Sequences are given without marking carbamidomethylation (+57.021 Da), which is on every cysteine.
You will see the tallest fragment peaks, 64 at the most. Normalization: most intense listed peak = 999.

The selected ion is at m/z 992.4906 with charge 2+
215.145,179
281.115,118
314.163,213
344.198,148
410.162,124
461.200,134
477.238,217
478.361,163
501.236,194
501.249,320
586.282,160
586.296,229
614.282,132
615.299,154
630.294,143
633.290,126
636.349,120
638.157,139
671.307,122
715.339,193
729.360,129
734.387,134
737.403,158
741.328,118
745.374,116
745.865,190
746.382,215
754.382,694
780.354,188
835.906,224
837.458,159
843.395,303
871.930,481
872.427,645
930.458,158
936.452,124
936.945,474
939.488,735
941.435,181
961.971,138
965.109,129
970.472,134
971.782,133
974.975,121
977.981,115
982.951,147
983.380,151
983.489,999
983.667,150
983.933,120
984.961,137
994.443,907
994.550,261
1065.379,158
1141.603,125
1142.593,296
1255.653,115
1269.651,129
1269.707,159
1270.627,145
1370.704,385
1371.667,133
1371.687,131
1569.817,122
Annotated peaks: 477.238 = b4, 501.249 = y3, 586.296 = a5, 614.282 = b5, 630.294 = y4, 715.339 = b6, 729.360 = y5, 745.374 = y12-18^2, 745.865 = y12-17^2, 754.382 = y12^2, 835.906 = y13^2, 843.395 = b7, 939.488 = y7, 983.489 = prec-18^2, 1141.603 = y9, 1255.653 = b11, 1269.651 = y10, 1370.704 = y11
Ranking:
- LEAYHTQTTPLVEYYR: secure, 99%
Calculated mass: 1982.9738 Da
Cleavages seen: 9 of 15
Taxon: Mus musculus
Residues the ladder does not order: L1-A3, P10-L11, Y14-R16

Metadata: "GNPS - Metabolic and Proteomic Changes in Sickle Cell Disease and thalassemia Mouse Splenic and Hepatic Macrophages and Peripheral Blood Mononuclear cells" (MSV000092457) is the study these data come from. Organism of origin: Mus musculus. Macrophages isolated from spleen and liver, plus peripheral blood mononuclear cells, from mice; metabolomic and proteomic LC-MS on a timsTOF Pro 2. Recorded for this sample: material: spleen macrophages; health: beta-thalassemia; genotype: Hbbth3/+ (heterozygous beta1/beta2 globin deletion). Protease used: trypsin. Recorded on timsTOF Pro 2.